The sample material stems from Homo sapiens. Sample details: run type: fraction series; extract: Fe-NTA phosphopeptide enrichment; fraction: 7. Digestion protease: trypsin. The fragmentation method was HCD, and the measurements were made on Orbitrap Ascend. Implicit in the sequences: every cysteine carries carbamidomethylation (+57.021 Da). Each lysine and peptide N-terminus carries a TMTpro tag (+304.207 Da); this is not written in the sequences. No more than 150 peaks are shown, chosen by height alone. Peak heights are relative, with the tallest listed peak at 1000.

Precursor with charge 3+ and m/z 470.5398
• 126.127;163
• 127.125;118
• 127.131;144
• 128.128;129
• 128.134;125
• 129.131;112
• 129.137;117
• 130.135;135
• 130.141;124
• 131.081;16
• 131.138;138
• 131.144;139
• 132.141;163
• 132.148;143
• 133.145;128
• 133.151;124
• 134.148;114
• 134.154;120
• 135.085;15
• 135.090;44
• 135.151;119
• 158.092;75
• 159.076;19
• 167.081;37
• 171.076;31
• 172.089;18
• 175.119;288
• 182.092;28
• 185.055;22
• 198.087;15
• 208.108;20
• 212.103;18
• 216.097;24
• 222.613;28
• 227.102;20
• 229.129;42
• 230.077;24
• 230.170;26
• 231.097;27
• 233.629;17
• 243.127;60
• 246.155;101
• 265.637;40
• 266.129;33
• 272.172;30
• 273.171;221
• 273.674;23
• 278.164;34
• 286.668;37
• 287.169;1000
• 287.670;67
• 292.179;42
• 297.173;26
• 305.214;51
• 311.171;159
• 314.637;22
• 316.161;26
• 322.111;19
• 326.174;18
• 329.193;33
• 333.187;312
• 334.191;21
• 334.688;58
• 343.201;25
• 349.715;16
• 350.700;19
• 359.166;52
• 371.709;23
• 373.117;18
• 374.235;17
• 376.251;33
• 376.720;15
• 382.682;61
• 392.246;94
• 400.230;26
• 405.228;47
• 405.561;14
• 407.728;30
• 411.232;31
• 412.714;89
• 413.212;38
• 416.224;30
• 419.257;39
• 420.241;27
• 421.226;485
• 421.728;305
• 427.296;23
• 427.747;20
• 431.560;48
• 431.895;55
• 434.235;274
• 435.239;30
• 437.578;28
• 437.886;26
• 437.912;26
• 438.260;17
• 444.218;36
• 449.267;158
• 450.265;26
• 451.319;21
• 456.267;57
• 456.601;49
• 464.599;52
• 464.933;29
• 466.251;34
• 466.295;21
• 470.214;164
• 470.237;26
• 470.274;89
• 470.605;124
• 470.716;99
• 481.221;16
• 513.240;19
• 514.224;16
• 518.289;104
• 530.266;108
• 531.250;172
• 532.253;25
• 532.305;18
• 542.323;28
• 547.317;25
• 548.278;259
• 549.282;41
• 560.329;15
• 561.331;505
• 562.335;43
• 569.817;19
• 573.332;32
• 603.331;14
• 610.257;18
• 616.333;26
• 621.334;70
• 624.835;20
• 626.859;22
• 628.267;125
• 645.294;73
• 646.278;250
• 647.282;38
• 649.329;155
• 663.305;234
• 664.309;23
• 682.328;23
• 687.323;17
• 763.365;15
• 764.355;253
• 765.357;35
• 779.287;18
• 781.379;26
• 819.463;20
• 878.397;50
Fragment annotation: y1 +R (175.119) | y2 +A (246.155) | y3 +S (333.187) | y4 +T (434.235) | y5 +N (548.278) | y6 +D (663.305) | b1 +S (392.246) | b2 +G (449.267) | y1-NH3 (158.092) | y2-NH3 (229.129) | y3-NH3 (316.161) | y4-H2O (416.224) | y5-H2O (530.266) | y5-NH3 (531.250) | y5-H2O++ (265.637) | y5-NH3++ (266.129) | y6-H2O (645.294) | y6-NH3 (646.278) | b3-H3PO4 (518.289) | b4-H3PO4 (649.329) | b5-H3PO4 (764.355) | b6-H3PO4 (878.397) | internal SA-CO (131.081) | internal SA (159.076) | internal NT-H2O (198.087) | internal NT (216.097) | internal DN (230.077) | whole tag (305.214) | reporter (126.127) | reporter (127.125) | reporter (127.131) | reporter (128.128) | reporter (128.134) | reporter (129.131) | reporter (129.137) | reporter (130.135) | reporter (130.141) | reporter (131.138) | reporter (131.144) | reporter (132.141) | reporter (132.148) | reporter (133.145) | reporter (133.151) | reporter (134.148) | reporter (134.154) | reporter (135.151) | y3 iso1 (334.191) | y4 iso1 (435.239) | y5-NH3 iso1 (532.253) | y5 iso1 (549.282) | y6-NH3 iso1 (647.282) | y6 iso1 (664.309) | b5-H3PO4 iso1 (765.357)
Best candidate: SGS(+79.97)MDNTSAR (confident, 99%)
Modified residues: phosphorylation on S3
Elemental formula: C45[13C]7H90N15[15N]2O24PS
Calculated mass: 1408.5978 Da
Precursor mass error: -0.2 ppm
Share of listed intensity explained: 50%
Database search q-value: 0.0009
Taxon: Homo sapiens